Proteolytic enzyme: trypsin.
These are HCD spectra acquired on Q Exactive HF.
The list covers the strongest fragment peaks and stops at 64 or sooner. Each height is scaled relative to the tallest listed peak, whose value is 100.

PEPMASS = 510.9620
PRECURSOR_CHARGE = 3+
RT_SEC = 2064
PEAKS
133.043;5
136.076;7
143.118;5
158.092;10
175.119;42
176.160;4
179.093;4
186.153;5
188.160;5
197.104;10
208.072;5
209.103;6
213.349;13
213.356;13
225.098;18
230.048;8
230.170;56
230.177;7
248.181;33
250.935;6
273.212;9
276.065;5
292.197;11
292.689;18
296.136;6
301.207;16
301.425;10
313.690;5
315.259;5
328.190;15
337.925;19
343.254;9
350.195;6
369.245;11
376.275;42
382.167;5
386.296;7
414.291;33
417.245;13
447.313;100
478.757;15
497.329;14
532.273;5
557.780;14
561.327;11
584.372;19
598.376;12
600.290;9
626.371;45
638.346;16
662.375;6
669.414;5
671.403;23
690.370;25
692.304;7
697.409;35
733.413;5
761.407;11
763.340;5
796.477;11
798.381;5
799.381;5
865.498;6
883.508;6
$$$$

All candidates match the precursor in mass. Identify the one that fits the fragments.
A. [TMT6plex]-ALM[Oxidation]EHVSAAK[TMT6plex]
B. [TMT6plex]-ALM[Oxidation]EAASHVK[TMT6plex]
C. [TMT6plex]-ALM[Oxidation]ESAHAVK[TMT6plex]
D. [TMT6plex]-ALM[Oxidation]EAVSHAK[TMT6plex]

[TMT6plex]-ALM[Oxidation]EAVSHAK[TMT6plex], option D. Matched b and y ions per candidate: 6 for A, 6 for B, 5 for C and 10 for D.

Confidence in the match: firm
Fragment ions:
230.170 intact tag
273.212 a1+
292.689 y3++
296.136 SHA internal
301.207 b1+
376.275 y1+
386.296 a2+
414.291 b2+
447.313 y2+
497.329 b3-CH4SO+
561.327 b3+
584.372 y3+
626.371 b4-CH4SO+
662.375 a4+
671.403 y4+
690.370 b4+
697.409 b5-CH4SO+
733.413 a5+
761.407 b5+
796.477 b6-CH4SO+
883.508 b7-CH4SO+
Another precursor seems to contribute: [TMT6plex]-RPGDLAC[Carbamidomethyl]DLER, 3+, precursor 510.94. Ions: y1+ 175.119, y3+ 417.245, y4+ 532.273, y5+ 692.304, y6+ 763.340